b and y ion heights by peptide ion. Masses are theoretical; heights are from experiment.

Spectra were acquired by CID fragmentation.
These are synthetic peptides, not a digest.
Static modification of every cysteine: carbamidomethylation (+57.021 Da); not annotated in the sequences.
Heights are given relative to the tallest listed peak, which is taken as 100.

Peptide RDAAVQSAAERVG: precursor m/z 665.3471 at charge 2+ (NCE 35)
	578.297 100 b11²⁺
	1058.559 62 y11
	999.485 53 b10
	331.209 30 y3
	799.406 29 b8
	870.443 28 b9
	641.337 25 b6
	272.135 22 b2
	513.278 20 b5
	1173.586 20 y12
	627.831 17 b12²⁺
	817.416 17 y8
	689.358 13 y7
	916.485 13 y9
	987.522 13 y10
	728.369 11 b7
	602.326 9 y6
	414.210 7 b4
	531.289 6 y5
	1155.587 6 b11
	435.725 4 b9²⁺
	460.251 4 y4
	343.172 3 b3
	587.297 3 y12²⁺
	400.206 2 b8²⁺
	364.688 1 b7²⁺
	500.246 1 b10²⁺

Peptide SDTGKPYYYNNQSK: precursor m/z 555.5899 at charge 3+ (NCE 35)
	731.852 100 y12²⁺
	590.289 23 y5
	681.328 22 y11²⁺
	753.353 18 y6
	377.180 13 y6²⁺
	476.246 11 y4
	203.066 8 b2
	538.240 8 b9²⁺
	458.712 6 y7²⁺
	912.410 5 b8
	456.709 4 b8²⁺
	586.283 4 b6
	652.817 3 y10²⁺
	789.365 3 y13²⁺
	234.145 2 y2
	304.114 2 b3
	588.770 2 y9²⁺
	716.312 2 b12²⁺
	749.346 2 b7
	759.828 2 b13²⁺
	916.416 2 y7
	362.203 1 y3
	489.230 1 b5
	595.262 1 b10²⁺

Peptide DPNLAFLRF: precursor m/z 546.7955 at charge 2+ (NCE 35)
	653.377 100 y5
	464.256 78 b8²⁺
	440.214 52 b4
	582.340 44 y4
	511.251 35 b5
	322.187 17 y2
	489.282 17 y8²⁺
	927.505 16 b8
	327.130 15 b3
	440.756 15 y7²⁺
	435.271 12 y3
	766.461 11 y6
	658.320 10 b6
	771.404 8 b7
	166.086 6 y1
	213.087 5 b2
	880.504 5 y7
	383.734 2 y6²⁺